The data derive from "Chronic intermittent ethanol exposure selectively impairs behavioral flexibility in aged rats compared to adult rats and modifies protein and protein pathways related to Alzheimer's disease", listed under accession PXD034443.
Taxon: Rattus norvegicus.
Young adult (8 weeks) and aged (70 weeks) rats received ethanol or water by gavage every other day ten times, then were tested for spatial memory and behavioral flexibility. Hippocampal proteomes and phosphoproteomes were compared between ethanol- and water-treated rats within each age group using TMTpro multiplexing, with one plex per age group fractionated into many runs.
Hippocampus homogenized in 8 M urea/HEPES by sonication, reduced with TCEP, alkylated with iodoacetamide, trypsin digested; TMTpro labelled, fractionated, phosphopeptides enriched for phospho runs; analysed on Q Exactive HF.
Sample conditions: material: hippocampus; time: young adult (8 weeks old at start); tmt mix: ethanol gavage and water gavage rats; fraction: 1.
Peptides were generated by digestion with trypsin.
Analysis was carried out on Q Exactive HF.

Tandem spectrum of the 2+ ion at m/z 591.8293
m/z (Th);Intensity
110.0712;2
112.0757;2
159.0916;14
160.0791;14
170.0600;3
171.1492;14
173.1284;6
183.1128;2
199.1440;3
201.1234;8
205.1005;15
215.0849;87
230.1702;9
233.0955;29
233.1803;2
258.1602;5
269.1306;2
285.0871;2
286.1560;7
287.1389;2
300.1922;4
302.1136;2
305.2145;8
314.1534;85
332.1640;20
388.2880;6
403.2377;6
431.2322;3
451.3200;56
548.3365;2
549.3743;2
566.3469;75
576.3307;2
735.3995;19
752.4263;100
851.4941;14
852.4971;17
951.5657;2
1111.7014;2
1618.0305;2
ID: MTVVWDK(+304.21)
Confidence in the match: confident, 98%
Mods: a TMTpro tag on K7
Bond coverage: 5 of 6
Protein match: Dihydropyrimidinase-related protein 1 (Crmp1, Q62950)
Neutral mass: 1181.644 Da
Annotated peaks: 159.09 [Imm-W], 171.15 [int. VV-CO], 173.13 [int. TV-CO], 183.11 [int. TV-H2O], 199.14 [int. VV], 201.12 [int. TV], 205.10 [a2], 215.08 [b2-H2O], 233.10 [b2], 258.16 [int. VW-CO], 286.16 [int. VW], 300.19 [int. TVV], 302.11 [int. WD], 305.21 [whole tag], 314.15 [b3-H2O], 332.16 [b3], 403.24 [a4], 431.23 [b4], 451.32 [y1], 548.34 [y2-H2O], 566.35 [y2], 735.40 [y3-NH3], 752.43 [y3], 851.49 [y4]